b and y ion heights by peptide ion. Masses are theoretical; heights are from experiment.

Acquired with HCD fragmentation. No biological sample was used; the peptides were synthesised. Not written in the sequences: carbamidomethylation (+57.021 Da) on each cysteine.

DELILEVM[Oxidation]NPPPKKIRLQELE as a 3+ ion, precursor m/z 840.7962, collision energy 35
    148.060:0.06 "y1"
    245.077:1.00 "b2"
    261.145:0.02 "y2"
    358.161:0.59 "b3"
    471.245:0.10 "b4"
    627.382:0.05 "y10^2"
    675.909:0.18 "y11^2"
    724.435:0.31 "y12^2"
    781.457:0.05 "y13^2"
    787.431:0.04 "y6"
    854.974:0.05 "y14^2"
    900.515:0.04 "y7"
    904.509:0.08 "y15^2"
    969.030:0.12 "y16^2"
    1025.572:0.17 "y17^2"
    1028.610:0.03 "y8"
    1082.114:0.05 "y18^2"
    1253.758:0.06 "y10"
    1350.810:0.08 "y11"
    1447.863:0.07 "y12"

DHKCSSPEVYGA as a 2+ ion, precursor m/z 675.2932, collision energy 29
    147.076:0.14 "y2"
    253.093:0.29 "b2"
    310.140:0.79 "y3"
    381.188:0.07 "b3"
    406.671:0.02 "b7^2"
    409.208:0.06 "y4"
    471.193:0.56 "b8^2"
    520.727:1.00 "b9^2"
    541.219:0.07 "b4"
    602.259:0.42 "b10^2"
    617.780:0.04 "y11^2"
    628.251:0.08 "b5"
    630.769:0.15 "b11^2"
    635.304:0.13 "y6"
    715.283:0.18 "b6"
    722.336:0.03 "y7"
    812.336:0.01 "b7"
    941.378:0.26 "b8"
    969.398:0.01 "y9"
    1040.447:0.60 "b9"
    1097.493:0.10 "y10"
    1203.510:0.04 "b10"

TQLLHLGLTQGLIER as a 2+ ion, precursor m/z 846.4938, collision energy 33
    175.119:0.17 "y1"
    230.114:0.71 "b2"
    304.162:0.05 "y2"
    343.198:0.58 "b3"
    417.246:0.04 "y3"
    456.282:0.11 "b4"
    530.330:0.03 "y4"
    587.351:0.06 "y5"
    593.341:0.29 "b5"
    618.857:0.38 "y11^2"
    706.425:0.21 "b6"
    715.410:0.13 "y6"
    731.941:0.06 "y13^2"
    763.446:0.05 "b7"
    795.970:0.02 "y14^2"
    816.457:0.19 "y7"
    876.530:0.05 "b8"
    929.541:0.14 "y8"
    977.578:0.02 "b9"
    986.563:1.00 "y9"
    1099.647:0.66 "y10"
    1236.706:0.51 "y11"
    1275.742:0.02 "b12"
    1349.790:0.14 "y12"
    1388.826:0.01 "b13"
    1462.874:0.06 "y13"
    1517.869:0.01 "b14"

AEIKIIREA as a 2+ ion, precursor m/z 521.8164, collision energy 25
    201.087:0.27 "b2"
    314.171:0.12 "b3"
    365.235:0.15 "y6^2"
    375.199:0.11 "y3"
    412.771:0.08 "b7^2"
    421.777:1.00 "y7^2"
    442.266:0.04 "b4"
    477.293:0.14 "b8^2"
    486.298:0.18 "y8^2"
    488.283:0.28 "y4"
    555.350:0.13 "b5"
    601.367:0.63 "y5"
    668.434:0.04 "b6"
    729.462:0.46 "y6"
    824.535:0.02 "b7"
    842.546:0.19 "y7"

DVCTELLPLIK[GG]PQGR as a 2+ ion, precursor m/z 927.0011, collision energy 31
    215.103:0.02 "b2"
    375.133:0.06 "b3"
    457.252:0.14 "y4"
    476.181:0.02 "b4"
    511.809:0.04 "y8^2"
    605.224:0.10 "b5"
    699.390:0.10 "y5"
    718.308:0.14 "b6"
    812.474:0.04 "y6"
    831.392:0.06 "b7"
    925.558:0.02 "y7"
    1022.611:1.00 "y8"
    1135.695:0.17 "y9"
    1248.779:0.08 "y10"
    1377.821:0.04 "y11"
    1478.869:0.03 "y12"